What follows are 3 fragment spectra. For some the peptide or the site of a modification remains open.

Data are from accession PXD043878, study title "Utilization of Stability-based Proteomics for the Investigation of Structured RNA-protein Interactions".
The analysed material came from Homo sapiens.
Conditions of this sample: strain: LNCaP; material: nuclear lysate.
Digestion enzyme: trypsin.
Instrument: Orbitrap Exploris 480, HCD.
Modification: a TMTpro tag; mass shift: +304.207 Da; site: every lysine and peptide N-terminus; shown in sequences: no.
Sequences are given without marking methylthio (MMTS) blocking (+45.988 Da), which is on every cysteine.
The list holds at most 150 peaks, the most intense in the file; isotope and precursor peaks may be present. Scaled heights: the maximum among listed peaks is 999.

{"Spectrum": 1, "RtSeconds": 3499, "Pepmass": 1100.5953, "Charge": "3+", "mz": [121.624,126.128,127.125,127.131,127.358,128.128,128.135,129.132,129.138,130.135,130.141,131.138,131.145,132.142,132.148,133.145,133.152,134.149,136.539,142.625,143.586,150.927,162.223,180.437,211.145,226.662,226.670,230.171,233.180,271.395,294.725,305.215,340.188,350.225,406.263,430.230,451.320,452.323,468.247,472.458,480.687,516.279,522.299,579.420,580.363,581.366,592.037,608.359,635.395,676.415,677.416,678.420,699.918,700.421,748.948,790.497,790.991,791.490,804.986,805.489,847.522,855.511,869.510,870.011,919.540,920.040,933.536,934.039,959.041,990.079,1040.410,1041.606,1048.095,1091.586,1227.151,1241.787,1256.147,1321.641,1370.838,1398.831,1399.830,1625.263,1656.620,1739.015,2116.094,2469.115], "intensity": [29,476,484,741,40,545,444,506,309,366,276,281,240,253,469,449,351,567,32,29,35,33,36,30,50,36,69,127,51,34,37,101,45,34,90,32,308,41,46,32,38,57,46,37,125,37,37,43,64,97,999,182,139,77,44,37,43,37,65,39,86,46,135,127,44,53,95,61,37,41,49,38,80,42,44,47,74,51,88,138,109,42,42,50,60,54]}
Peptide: TTTPRPVIVEPLEQLDDEDGLPEK
Estimated confidence: very strong
Fragment assignments:
* 451.320 = y1
* 580.363 = y2
* 677.416 = y3
* 790.497 = y4
* 847.522 = y5
* 1091.586 = y7
* 1321.641 = y9
* 406.263 = b1
* 608.359 = b3
* 635.395 = b9++
* 1398.831 = b10
* 699.918 = b10++
* 804.986 = b12++
* 869.510 = b13++
* 933.536 = b14++
* 990.079 = b15++
* 1227.151 = b19++
* 1370.838 = a10
* 211.145 = int. PL
* 340.188 = int. EPL
* 468.247 = int. PLEQ
* 305.215 = whole tag
* 126.128 = reporter ion
* 127.125 = reporter ion
* 127.131 = reporter ion
* 128.128 = reporter ion
* 128.135 = reporter ion
* 129.132 = reporter ion
* 129.138 = reporter ion
* 130.135 = reporter ion
* 130.141 = reporter ion
* 131.138 = reporter ion
* 131.145 = reporter ion
* 132.142 = reporter ion
* 132.148 = reporter ion
* 133.145 = reporter ion
* 133.152 = reporter ion
* 134.149 = reporter ion
* 452.323 = y1 13C
* 581.366 = y2 13C
* 678.420 = y3 13C
* 700.421 = b10++ 13C
* 805.489 = b12++ 13C
* 870.011 = b13++ 13C
* 934.039 = b14++ 13C
* 1399.830 = b10 13C

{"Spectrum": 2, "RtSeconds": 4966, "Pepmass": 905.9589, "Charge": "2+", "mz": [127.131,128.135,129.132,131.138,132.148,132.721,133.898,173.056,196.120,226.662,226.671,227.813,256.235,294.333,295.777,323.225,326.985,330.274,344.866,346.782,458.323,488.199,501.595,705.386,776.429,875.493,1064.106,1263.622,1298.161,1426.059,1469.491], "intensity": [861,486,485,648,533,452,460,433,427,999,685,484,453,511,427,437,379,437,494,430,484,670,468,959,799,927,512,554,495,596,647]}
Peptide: VWDAVSGDELMTLA
Estimated confidence: moderate
Fragment assignments:
* 705.386 = b3
* 776.429 = b4
* 875.493 = b5
* 1263.622 = b9
* 127.131 = reporter ion
* 128.135 = reporter ion
* 129.132 = reporter ion
* 131.138 = reporter ion
* 132.148 = reporter ion

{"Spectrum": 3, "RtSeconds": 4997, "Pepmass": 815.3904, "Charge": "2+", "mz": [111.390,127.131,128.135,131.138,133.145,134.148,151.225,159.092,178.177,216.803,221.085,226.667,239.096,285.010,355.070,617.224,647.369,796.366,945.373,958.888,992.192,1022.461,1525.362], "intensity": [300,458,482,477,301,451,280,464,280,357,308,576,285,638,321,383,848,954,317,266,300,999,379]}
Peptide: NLDCPELISEF
Estimated confidence: moderate
Fragment assignments:
* 647.369 = b3
* 796.366 = b4
* 1022.461 = b6
* 127.131 = reporter ion
* 128.135 = reporter ion
* 131.138 = reporter ion
* 133.145 = reporter ion
* 134.148 = reporter ion